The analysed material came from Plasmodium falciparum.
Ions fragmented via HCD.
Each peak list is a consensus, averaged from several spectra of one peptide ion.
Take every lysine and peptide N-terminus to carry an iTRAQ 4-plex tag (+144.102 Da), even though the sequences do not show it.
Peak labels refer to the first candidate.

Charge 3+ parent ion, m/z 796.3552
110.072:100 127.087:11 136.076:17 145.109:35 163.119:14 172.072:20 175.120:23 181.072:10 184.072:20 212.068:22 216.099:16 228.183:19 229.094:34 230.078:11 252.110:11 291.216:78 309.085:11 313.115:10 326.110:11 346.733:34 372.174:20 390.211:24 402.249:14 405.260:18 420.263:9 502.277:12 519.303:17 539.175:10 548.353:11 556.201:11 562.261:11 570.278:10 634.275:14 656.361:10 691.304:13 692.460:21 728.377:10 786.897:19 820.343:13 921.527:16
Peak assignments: 175.120 = y1, 390.211 = y3, 562.261 = y5, 691.304 = y6, 820.343 = y7, 634.275 = b4, 570.278 = b4-CH4SO, 372.174 = int. LEE, 110.072 = immonium H, 145.109 = tag ion
Call: NM(+15.99)NNHLNNNNNLEEGDTNR
Assignment confidence: probable
PTMs: oxidation on M2 | Formula: C89[13C]3H147N34[15N]O38S | Calculated monoisotopic mass: 2386.0438 Da